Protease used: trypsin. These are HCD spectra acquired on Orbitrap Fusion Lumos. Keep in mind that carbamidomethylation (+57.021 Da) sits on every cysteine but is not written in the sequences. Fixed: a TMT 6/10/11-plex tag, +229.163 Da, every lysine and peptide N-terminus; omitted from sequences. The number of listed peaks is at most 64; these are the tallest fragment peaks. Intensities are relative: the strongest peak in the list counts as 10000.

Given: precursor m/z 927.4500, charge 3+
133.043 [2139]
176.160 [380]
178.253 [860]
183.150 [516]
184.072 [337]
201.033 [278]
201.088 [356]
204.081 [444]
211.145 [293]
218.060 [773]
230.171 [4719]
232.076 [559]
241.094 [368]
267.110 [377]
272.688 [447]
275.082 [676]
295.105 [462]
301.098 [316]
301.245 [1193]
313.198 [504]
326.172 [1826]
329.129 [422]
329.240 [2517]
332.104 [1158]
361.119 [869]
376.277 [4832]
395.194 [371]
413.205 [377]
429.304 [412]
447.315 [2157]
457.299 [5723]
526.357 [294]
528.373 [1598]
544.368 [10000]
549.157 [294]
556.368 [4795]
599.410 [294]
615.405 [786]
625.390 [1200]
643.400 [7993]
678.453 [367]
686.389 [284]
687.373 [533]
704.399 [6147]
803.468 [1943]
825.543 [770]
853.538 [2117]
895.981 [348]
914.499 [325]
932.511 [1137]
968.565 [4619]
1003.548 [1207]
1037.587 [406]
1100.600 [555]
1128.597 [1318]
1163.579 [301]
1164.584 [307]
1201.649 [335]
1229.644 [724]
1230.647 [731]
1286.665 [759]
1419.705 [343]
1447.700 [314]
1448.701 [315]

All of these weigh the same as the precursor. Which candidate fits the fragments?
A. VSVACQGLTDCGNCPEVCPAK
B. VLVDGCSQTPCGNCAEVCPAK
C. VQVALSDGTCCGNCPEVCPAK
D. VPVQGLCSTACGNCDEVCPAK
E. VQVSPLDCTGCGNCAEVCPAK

Which one? E, VQVSPLDCTGCGNCAEVCPAK. Matched b and y ions by option: 8 for A, 11 for B, 11 for C, 8 for D and 18 for E.

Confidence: firm
Fragment matches: 133.043 imm C(cam), 183.150 PL-CO internal, 201.088 AE internal, 204.081 CA-CO internal, 211.145 PL internal, 218.060 GC internal, 230.171 whole tag, 232.076 CA internal, 272.688 y3++, 275.082 NC internal, 301.245 a1+, 326.172 PLD internal, 329.129 CPA internal, 329.240 b1+, 332.104 CGN internal, 361.119 CAE internal, 376.277 y1+, 413.205 SPLD internal, 429.304 a2+, 447.315 y2+, 457.299 b2+, 526.357 y3-H2O+, 528.373 a3+, 544.368 y3+, 556.368 b3+, 615.405 a4+, 625.390 b4-H2O+, 643.400 b4+, 686.389 y4-H2O+, 687.373 y4-NH3+, 704.399 y4+, 803.468 y5+, 825.543 a6+, 853.538 b6+, 914.499 y6-H2O+, 932.511 y6+, 968.565 b7+, 1003.548 y7+, 1100.600 a8+, 1128.597 b8+, 1163.579 y8+, 1164.584 y8+ 13C, 1201.649 a9+, 1229.644 b9+, 1230.647 b9+ 13C, 1286.665 b10+